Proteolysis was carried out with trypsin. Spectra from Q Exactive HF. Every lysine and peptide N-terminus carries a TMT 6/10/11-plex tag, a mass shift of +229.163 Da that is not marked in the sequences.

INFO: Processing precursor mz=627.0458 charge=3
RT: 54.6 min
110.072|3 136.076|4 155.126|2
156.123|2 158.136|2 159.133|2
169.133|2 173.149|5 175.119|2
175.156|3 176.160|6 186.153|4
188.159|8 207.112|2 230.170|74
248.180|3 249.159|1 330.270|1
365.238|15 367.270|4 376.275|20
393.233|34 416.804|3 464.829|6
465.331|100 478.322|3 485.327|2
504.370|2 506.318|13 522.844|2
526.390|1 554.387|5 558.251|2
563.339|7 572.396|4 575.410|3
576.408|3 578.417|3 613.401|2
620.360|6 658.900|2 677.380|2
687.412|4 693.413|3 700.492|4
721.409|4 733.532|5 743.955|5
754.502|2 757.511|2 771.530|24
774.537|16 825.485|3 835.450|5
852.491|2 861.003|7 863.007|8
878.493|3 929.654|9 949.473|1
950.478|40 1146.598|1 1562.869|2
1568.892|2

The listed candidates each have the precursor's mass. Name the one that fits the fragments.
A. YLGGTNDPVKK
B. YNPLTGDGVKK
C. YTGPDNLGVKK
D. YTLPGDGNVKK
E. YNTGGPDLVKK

The answer is A. Match counts for b and y ions: 18 for A, 7 for B, 7 for C, 7 for D and 7 for E.

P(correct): 99%
Fragment annotation:
mz,ion
136.076,imm(Y)
230.170,intact tag
365.238,a1
367.270,y2 2+
376.275,y1
393.233,b1
416.804,y3 2+
465.331,y4 2+
478.322,a2
506.318,b2
522.844,y5 2+
554.387,internal PVK
563.339,b3
620.360,b4
658.900,y8 2+
687.412,y9 2+
693.413,a5
721.409,b5
733.532,y2
743.955,y10 2+
835.450,b6
929.654,y4
950.478,b7
1146.598,b9